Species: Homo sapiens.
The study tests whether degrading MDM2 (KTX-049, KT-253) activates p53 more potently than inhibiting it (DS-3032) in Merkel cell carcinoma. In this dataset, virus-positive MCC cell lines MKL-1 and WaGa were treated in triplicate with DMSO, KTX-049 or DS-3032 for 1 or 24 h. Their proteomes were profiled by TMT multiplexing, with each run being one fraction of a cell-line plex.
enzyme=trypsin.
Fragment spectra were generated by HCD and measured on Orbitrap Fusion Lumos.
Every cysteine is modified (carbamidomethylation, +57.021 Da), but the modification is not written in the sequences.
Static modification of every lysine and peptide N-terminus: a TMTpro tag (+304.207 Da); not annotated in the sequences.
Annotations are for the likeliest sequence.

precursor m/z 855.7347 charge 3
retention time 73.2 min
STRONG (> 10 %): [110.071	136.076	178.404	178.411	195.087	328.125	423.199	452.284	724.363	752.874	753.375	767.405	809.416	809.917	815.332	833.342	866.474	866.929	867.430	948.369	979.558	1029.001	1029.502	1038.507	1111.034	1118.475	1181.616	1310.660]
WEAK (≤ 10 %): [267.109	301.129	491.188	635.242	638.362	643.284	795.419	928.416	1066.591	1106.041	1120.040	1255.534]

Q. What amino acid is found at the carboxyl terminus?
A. Aspartate, symbol D.

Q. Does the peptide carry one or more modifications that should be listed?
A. No, there is none to report.

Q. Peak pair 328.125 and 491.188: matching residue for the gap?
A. The interval measures 163.063 and matches tyrosine (Y), residue mass 163.063.

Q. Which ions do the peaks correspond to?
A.
  110.071 imm(H)
  136.076 imm(Y)
  195.087 internal HG
  267.109 internal EH
  301.129 internal YH
  328.125 y3
  423.199 internal HGID
  452.284 b1
  491.188 y4
  635.242 y6
  638.362 b2
  643.284 y18(3+)
  724.363 b9(2+)
  752.874 b10(2+)
  753.375 b10(2+) isotope
  767.405 b3
  809.416 b11(2+)
  809.917 b11(2+) isotope
  815.332 y8-H2O
  833.342 y8
  866.474 b4
  866.929 b12(2+)
  867.430 b12(2+) isotope
  948.369 y9
  979.558 b5
  1029.001 b16-H2O(2+)
  1029.502 b16-H2O(2+) isotope
  1066.591 b6
  1118.475 y11
  1181.616 b7
  1255.534 y12
  1310.660 b8

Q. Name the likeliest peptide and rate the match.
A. FWEVISDEHGIDPTGSYHGD
Confidence: firm, 99%
Runners-up: none